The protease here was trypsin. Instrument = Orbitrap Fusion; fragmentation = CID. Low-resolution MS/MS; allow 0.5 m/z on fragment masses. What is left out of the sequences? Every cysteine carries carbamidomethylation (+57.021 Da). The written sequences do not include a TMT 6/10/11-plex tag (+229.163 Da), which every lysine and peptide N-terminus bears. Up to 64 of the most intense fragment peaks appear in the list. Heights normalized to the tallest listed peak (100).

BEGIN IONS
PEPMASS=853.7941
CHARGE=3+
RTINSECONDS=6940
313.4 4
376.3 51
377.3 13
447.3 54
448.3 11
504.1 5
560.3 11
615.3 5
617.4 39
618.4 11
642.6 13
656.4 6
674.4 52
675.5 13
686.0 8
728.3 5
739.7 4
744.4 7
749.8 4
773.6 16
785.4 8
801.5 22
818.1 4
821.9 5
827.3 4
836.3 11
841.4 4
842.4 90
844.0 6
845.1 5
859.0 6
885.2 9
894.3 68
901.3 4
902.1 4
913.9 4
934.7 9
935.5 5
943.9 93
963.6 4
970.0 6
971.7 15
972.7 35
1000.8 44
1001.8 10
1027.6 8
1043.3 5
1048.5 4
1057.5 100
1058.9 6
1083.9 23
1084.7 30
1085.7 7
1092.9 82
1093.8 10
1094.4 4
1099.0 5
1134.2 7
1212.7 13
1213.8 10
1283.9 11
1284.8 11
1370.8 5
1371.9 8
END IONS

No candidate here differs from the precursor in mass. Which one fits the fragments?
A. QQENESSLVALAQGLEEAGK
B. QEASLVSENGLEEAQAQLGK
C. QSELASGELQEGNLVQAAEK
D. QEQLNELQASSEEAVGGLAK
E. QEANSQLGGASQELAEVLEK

Selected: D, QEQLNELQASSEEAVGGLAK.

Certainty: 99%
Peak annotations:
- 376.3: y1
- 377.3: y1 iso1
- 447.3: y2
- 448.3: y2 iso1
- 560.3: y3
- 615.3: b3
- 617.4: y4
- 618.4: y4 iso1
- 642.6: b9++
- 656.4: y5-H2O
- 674.4: y5 or y12++
- 686.0: b10++
- 728.3: b4
- 773.6: y6
- 842.4: b5
- 885.2: b14-H2O++
- 894.3: b14++
- 934.7: b15-H2O++
- 943.9: b15++
- 971.7: b6 or b16++
- 1000.8: b17++
- 1057.5: b18++
- 1084.7: b7
- 1092.9: b19++
- 1212.7: b8
- 1213.8: b8 iso1
- 1283.9: b9
- 1370.8: b10